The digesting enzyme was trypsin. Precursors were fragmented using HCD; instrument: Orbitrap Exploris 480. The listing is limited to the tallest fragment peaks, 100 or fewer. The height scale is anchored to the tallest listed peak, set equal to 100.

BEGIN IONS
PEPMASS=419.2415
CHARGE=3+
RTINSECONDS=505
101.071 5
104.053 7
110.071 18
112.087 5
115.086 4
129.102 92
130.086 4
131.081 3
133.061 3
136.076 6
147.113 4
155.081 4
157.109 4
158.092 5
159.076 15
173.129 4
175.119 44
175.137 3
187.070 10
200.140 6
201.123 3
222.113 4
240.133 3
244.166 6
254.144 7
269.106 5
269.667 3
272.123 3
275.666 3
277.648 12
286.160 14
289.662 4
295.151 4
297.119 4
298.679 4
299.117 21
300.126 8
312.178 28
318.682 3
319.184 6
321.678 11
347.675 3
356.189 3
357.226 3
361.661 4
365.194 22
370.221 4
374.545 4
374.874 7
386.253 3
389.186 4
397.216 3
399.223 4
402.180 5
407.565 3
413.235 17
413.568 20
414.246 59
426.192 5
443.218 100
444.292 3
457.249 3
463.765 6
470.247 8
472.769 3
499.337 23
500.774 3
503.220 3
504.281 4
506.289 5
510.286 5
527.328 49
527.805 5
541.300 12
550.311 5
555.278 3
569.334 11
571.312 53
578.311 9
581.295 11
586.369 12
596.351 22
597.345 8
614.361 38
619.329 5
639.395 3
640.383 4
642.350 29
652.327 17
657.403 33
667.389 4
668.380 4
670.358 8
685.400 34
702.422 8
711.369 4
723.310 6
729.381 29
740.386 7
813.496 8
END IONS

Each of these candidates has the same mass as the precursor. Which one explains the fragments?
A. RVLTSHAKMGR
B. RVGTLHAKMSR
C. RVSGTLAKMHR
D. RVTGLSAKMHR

The peptide is RVTGLSAKMHR (D). Matched ions (b and y): 4 for A, 8 for B, 16 for C and 20 for D.

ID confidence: almost certain
Annotated peaks:
* 104.053 = imm M
* 110.071 = imm H
* 112.087 = imm R-NH3
* 131.081 = internal-TG-CO
* 157.109 = y1-H2O
* 158.092 = y1-NH3
* 159.076 = internal-TG
* 173.129 = internal-VT-CO
* 175.119 = y1
* 200.140 = internal-AK
* 201.123 = internal-VT
* 222.113 = y3 2+
* 269.106 = internal-MH
* 277.648 = y4-NH3 2+
* 286.160 = y4 2+
* 295.151 = y2-NH3
* 298.679 = b6-H2O 2+
* 312.178 = y2
* 321.678 = y5 2+
* 356.189 = y6-H2O 2+
* 357.226 = b3
* 365.194 = y6 2+
* 386.253 = a4
* 397.216 = b4-NH3
* 413.235 = p-H2O 3+
* 413.568 = p-NH3 3+
* 414.246 = b4
* 426.192 = y3-NH3
* 443.218 = y3
* 463.765 = b9-H2O 2+
* 472.769 = b9 2+
* 499.337 = a5
* 500.774 = y9 2+
* 527.328 = b5
* 541.300 = b10 2+
* 550.311 = y10 2+
* 571.312 = y4
* 586.369 = a6
* 596.351 = b6-H2O
* 614.361 = b6
* 642.350 = y5
* 657.403 = a7
* 667.389 = b7-H2O
* 685.400 = b7
* 711.369 = y6-H2O
* 729.381 = y6
* 813.496 = b8